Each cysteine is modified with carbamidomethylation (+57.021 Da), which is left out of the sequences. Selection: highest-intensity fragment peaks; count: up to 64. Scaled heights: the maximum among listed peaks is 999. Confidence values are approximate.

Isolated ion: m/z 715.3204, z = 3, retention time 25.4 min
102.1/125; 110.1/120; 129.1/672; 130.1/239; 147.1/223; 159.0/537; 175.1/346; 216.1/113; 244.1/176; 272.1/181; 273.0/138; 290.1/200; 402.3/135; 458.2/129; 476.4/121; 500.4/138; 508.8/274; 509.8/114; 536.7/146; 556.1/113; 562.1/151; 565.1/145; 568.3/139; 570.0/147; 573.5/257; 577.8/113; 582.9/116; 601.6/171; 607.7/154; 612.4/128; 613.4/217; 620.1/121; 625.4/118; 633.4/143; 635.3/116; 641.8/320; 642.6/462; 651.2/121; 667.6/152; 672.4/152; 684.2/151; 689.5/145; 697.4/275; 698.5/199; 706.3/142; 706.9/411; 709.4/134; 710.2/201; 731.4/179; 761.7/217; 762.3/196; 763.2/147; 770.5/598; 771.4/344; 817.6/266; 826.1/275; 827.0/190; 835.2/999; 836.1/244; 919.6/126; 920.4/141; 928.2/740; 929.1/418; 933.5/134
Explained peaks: y1 +R 175.1, y3 +KV 402.3, y6 +EAE 731.4, y8^2 +ER 508.8, y9^2 +E 573.5, y10^2 +H 641.8, y11^2 +E 706.3, y12^2 +Q 770.5, y13^2 +E 835.2, y14^2 +W 928.2, b2 +EC 290.1, b2-18 272.1, b3-18 458.2, a1 102.1, precursor-18^3 709.4, immonium H 110.1, immonium W 159.0
Top hit: ECWEQEHEEREAEKVR, confident
Formula: C88H134N28O33S
Precursor mass error: +0.2 ppm
Matched intensity: 37%
Bonds covered: 10 of 15
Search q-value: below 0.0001
Species: Mus musculus
Measured neutral mass: 2142.939 Da
Stretches of unproven order: E1-C2, E9-R10, E11-E13, K14-V15

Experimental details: The biological material was derived from Mus musculus. Protein digestion was performed with trypsin. The fragment scans are low resolution (about ±0.5 m/z).